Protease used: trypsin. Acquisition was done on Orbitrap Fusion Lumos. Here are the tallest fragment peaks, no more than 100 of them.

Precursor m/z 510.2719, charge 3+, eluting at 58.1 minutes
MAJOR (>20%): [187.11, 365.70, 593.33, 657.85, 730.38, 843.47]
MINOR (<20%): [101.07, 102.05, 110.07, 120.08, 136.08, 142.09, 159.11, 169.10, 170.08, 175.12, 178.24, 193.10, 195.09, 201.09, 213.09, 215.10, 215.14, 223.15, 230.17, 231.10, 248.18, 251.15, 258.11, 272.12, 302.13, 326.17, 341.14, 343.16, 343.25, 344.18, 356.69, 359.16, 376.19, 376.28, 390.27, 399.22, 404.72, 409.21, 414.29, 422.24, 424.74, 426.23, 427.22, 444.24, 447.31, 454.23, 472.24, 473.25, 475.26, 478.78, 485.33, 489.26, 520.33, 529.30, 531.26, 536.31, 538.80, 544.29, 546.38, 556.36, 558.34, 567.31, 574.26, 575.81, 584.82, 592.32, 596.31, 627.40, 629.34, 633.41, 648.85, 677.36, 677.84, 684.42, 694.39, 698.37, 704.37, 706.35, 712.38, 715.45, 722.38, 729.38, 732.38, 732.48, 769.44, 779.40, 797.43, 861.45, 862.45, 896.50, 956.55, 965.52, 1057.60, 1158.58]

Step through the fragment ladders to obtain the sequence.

Neutral mass 1527.794 Da (precursor m/z 510.2719, 3+).

y series, read from the C-terminus, beginning at water plus a proton (19.018):
y1 376.28: +357.26 = K(+229.16)
y2 536.31: +160.03 = C(+57.02)
y3 593.33: +57.02 = G
y4 730.38: +137.05 = H
y5 843.47: +113.09 = L/I
y6 956.55: +113.08 = L/I
y7 1057.60: +101.05 = T
Whole peptide (MH+) minus the last y ion: 471.20 = a stretch that the mass alone does not identify

The b ions, taken from the N-terminus, build up from a proton (1.007):
b2 215.10: +214.09 = possibly D + V
b3 272.12: +57.02 = G
b4 343.16: +71.04 = A

Between the cleavages of b 343.16 and y 1057.60, by the precursor mass: 129.05 = E

Combined: [gap 214.09]GAETLLHGC[+57.0215]K[+229.1629]. These steps give only the mass of each gap. L is written for L/I.

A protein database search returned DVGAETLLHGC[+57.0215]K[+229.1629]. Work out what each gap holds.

DV accounts for the 214.09 gap (calc. 214.095).
Whole peptide: calculated 1527.792 Da, measured 1527.794.

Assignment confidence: very high
Assignments:
376.28 → y1
536.31 → y2
593.33 → y3
730.38 → y4
365.70 → y4^2
843.47 → y5
422.24 → y5^2
956.55 → y6
478.78 → y6^2
1057.60 → y7
529.30 → y7^2
629.34 → y9^2
657.85 → y10^2
215.10 → b2
272.12 → b3
343.16 → b4
712.38 → y4-H2O
584.82 → y8-H2O^2
648.85 → y10-H2O^2
187.11 → a2
195.09 → internal-HG
201.09 → internal-AE
213.09 → internal-ET-H2O
215.14 → internal-TL
223.15 → internal-LH-CO
231.10 → internal-ET
251.15 → internal-LH
258.11 → internal-GAE
302.13 → internal-AET
326.17 → internal-ETL-H2O
344.18 → internal-ETL
359.16 → internal-GAET
102.05 → imm. E
110.07 → imm. H
230.17 → intact tag